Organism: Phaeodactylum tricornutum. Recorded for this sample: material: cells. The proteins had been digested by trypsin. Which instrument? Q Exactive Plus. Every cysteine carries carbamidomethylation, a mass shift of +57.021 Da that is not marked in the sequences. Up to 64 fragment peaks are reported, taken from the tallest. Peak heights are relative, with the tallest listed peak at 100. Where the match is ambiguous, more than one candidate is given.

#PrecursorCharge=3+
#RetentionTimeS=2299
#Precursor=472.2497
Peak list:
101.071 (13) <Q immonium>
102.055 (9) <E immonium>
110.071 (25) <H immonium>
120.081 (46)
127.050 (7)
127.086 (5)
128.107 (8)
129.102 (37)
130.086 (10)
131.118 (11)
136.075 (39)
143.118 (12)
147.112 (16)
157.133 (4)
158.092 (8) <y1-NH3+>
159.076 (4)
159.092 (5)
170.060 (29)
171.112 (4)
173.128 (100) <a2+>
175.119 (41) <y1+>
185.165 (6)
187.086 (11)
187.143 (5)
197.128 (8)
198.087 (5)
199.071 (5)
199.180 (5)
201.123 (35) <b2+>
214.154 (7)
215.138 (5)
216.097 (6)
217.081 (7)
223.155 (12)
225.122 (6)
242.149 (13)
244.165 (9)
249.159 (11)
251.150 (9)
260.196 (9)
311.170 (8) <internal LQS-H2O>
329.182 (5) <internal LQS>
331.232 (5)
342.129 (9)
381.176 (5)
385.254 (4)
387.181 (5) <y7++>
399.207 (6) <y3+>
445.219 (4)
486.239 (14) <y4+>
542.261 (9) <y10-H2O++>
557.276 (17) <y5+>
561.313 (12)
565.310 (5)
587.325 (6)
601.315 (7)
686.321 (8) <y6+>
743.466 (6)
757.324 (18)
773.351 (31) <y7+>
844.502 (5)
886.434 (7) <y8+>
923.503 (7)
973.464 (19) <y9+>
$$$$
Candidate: SLLQSISEASSHR
Match confidence: firm
Runners-up: nothing close
Chemical formula: C58H99N19O22
Monoisotopic mass: 1413.7212 Da
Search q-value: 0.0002
Measured neutral mass: 1413.727 Da
Order not fixed by the main ion series: S1-L2, L3-Q4, S11-H12